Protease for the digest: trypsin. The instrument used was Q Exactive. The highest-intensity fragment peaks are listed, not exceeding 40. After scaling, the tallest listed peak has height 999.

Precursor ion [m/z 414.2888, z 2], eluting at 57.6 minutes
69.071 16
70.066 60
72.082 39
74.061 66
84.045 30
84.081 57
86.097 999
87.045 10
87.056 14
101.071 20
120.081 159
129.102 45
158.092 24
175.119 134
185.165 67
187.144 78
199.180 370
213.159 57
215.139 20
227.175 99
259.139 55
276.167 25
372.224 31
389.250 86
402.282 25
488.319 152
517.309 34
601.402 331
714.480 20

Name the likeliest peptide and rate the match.
LIIVLTR
Certainty: 99%

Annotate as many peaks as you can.
immonium V = 72.082, immonium T = 74.061, immonium L/I = 86.097, y1-NH3 = 158.092, y1 = 175.119, IV-CO internal = 185.165, LT-CO internal = 187.144, a2 = 199.180, IV internal = 213.159, LT internal = 215.139, b2 = 227.175, y2-NH3 = 259.139, y2 = 276.167, y3-NH3 = 372.224, y3 = 389.250, y4 = 488.319, y5 = 601.402, y6 = 714.480

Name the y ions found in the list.
y1, y2, y3, y4, y5 and y6.

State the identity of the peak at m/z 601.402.
Identity of m/z 601.402: y5 - the last 5 residues (IVLTR), charge 1+.

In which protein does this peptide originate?
Pyruvate kinase (At5g63680, Q0WN17), residues 397 to 403 (shared; other genes: 2).

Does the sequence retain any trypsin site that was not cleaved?
None present.